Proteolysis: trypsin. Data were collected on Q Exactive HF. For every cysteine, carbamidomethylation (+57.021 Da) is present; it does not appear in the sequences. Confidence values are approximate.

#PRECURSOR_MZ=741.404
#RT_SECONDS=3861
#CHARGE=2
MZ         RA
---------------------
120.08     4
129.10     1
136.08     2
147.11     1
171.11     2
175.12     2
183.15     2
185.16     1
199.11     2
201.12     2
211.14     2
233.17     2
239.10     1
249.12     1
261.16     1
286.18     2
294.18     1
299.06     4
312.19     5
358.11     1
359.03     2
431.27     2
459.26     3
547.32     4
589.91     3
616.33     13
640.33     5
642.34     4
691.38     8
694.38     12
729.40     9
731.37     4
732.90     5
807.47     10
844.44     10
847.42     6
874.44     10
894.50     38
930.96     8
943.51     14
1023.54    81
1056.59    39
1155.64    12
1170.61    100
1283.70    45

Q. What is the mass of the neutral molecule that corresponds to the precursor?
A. Applying (m/z − 1.00728) × 2 yields 1480.793 Da.

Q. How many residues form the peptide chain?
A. 13 residues long.

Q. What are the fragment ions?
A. 120.08 is imm. F, 171.11 is a2, 175.12 is y1, 183.15 is internal-PL-CO, 199.11 is b2, 201.12 is internal-SL, 211.14 is internal-PL, 233.17 is internal-LF-CO, 249.12 is internal-FT, 261.16 is internal-LF, 286.18 is internal-TAL, 294.18 is b3-H2O, 312.19 is b3, 431.27 is a4, 459.26 is b4, 547.32 is y5, 694.38 is y6, 732.90 is prec-NH3(2+), 807.47 is y7, 894.50 is y8, 1023.54 is y9, 1170.61 is y10, 1283.70 is y11

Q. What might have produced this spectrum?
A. {"TPLFESLFTALSR": "99%"}